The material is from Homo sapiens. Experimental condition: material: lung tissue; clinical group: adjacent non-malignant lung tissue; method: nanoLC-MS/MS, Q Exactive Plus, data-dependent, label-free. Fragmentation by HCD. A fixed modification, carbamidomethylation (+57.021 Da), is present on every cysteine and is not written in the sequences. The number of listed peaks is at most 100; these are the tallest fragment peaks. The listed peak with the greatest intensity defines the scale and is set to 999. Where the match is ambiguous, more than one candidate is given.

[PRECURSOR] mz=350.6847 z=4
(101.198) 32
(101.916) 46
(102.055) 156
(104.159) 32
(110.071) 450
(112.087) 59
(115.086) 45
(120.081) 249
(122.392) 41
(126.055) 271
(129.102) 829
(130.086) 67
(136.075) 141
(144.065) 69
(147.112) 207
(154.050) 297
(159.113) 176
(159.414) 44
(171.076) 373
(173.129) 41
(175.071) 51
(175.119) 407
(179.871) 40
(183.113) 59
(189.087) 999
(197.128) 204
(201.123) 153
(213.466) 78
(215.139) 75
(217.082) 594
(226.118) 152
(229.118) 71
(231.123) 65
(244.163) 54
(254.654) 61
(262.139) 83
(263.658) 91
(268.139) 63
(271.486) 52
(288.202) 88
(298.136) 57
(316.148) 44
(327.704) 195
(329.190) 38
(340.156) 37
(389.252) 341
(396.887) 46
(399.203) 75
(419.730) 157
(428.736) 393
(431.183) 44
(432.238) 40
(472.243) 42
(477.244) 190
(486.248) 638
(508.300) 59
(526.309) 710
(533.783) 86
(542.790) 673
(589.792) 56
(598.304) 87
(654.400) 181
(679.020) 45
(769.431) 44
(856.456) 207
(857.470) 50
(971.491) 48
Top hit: VSELDSDKHTIR (confidence 0.99)
PTMs: none | Mass error: -0.4 ppm | Matched intensity: 66% | Species: Homo sapiens | Observed mass: 1398.710 Da | Residues the ladder does not order: V1-E3
Ions assigned: 102.055 (imm. E); 110.071 (imm. H); 112.087 (imm. R-NH3); 159.113 (a2); 175.119 (y1); 189.087 (internal SE-CO); 197.128 (internal TI-H2O); 201.123 (internal LD-CO); 215.139 (internal TI); 217.082 (internal SE); 229.118 (internal LD); 254.654 (y4-H2O++); 263.658 (y4++); 288.202 (y2); 298.136 (b3-H2O); 316.148 (b3); 327.704 (y5++); 389.252 (y3); 419.730 (y7-H2O++); 428.736 (y7++); 477.244 (y8-H2O++); 486.248 (y8++); 508.300 (y4-H2O); 526.309 (y4); 533.783 (y9-H2O++); 542.790 (y9++); 598.304 (y10-H2O++); 654.400 (y5); 769.431 (y6); 856.456 (y7); 971.491 (y8)